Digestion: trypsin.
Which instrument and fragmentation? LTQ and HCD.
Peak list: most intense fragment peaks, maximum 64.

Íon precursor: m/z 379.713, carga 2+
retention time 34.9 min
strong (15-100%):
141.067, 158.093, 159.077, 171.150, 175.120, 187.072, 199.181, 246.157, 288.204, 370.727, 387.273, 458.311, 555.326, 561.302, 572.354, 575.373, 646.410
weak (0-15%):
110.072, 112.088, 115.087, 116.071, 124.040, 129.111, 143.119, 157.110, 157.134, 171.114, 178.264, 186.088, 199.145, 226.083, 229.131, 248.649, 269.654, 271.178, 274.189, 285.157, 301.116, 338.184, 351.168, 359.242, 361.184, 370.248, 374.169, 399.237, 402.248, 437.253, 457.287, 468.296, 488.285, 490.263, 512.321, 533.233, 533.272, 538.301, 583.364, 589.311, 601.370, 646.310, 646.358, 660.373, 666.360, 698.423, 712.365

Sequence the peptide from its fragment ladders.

Since the precursor at m/z 379.713 has charge 2+, its neutral mass is 757.411 Da.

Take water plus a proton (19.018) as the start and read the y series from the C-terminus:
y1 175.120: +156.102 = R
y2 288.204: +113.084 = L/I
y3 387.273: +99.069 = V
y4 458.311: +71.038 = A
y5 572.354: +114.043 = N
From the final y ion to the whole peptide (MH+): 186.06 = possibly W, or A + D, or E + G

b ladder, starting at 1.007 for a proton, read from the N-terminus:
b(n) 187.072: +186.065 = possibly W, or A + D, or E + G
b(n) 301.116: +114.044 = N

From these steps alone: <186.065>NAVLR. Mass does not tell L from I, so L stands for either.

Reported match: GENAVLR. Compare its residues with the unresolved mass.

186.065: GE, 186.064 by calculation
Total: 757.408 Da calculated, 757.411 Da from the precursor.

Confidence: 95%
Assignments:
- 175.120: y1
- 288.204: y2
- 387.273: y3
- 458.311: y4
- 572.354: y5
- 187.072: b2
- 301.116: b3
- 157.110: y1-H2O
- 158.093: y1-NH3
- 271.178: y2-NH3
- 370.248: y3-NH3
- 555.326: y5-NH3
- 159.077: a2
- 143.119: internal-AV-CO
- 171.114: internal-AV
- 186.088: internal-NA
- 285.157: internal-NAV
- 112.088: R-NH3 immonium